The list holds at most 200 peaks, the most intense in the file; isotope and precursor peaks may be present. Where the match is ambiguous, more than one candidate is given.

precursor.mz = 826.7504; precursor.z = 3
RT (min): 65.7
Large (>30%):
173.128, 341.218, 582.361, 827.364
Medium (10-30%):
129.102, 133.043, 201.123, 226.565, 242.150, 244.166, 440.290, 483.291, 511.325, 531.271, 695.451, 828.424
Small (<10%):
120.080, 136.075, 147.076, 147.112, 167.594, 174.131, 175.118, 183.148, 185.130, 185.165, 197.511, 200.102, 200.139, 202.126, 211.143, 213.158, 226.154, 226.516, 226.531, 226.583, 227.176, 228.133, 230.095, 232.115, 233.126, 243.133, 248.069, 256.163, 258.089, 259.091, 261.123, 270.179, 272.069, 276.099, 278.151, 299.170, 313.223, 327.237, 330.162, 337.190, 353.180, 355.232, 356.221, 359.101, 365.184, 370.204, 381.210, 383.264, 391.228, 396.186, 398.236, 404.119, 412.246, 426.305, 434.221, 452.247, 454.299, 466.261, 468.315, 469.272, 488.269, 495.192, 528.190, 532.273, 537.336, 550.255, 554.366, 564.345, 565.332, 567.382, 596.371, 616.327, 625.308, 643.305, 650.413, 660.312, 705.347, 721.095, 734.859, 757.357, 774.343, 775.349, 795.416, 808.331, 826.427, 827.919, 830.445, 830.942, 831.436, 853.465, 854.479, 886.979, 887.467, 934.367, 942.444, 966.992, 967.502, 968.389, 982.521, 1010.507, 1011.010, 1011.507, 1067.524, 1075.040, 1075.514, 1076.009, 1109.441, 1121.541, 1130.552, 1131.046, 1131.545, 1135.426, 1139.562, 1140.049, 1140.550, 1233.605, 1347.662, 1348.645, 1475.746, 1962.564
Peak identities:
y1 +K 147.112
y2 +P 244.166
y3 +F 391.228
y7 853.465
y8 +E 982.521
y10 +NH 1233.605
y11 +N 1347.662
y12 +K 1475.746
y14++ +AL 830.445
y15++ +I 886.979
y16++ +C[Carbamidomethyl] 966.992
y17++ +S 1010.507
y18++ +E 1075.040
y19++ +E 1139.562
b2 +SL 201.123
b3 +E 330.162
y1-H2O 129.102
y2-H2O 226.154
y19-H2O++ 1130.552
a2 173.128
internal ALK 313.223
internal IALK 426.305
internal NNHE 495.192
immonium F 120.080
immonium C(cam) 133.043
a2 13C 174.131
b2 13C 202.126
y14++ 13C 830.942
y16++ 13C 967.502
y17++ 13C 1011.010
y17++ 13C2 1011.507
y19-H2O++ 13C 1131.046
y19-H2O++ 13C2 1131.545
Assignment: SLEESC[Carbamidomethyl]IALKNNHEFLTTFPK
Est. probability: 0.99
Modified residues: carbamidomethylation on C6
Calculated mass: 2477.2261 Da
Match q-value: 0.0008
Protein match: Glutamine synthetase, type I (Ferpe_1870, H9UEH6)
Neutral mass: 2477.229 Da
Order not shown by the fragments: S1-L2, A8-L9, N12-H13, F15-T18

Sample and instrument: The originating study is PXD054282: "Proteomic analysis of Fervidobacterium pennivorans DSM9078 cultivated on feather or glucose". organism=Fervidobacterium pennivorans DSM 9078. Recorded for this sample: strain: DSM 9078; genome: CP003260. Proteins were proteolysed with trypsin. Run on Orbitrap Exploris 480.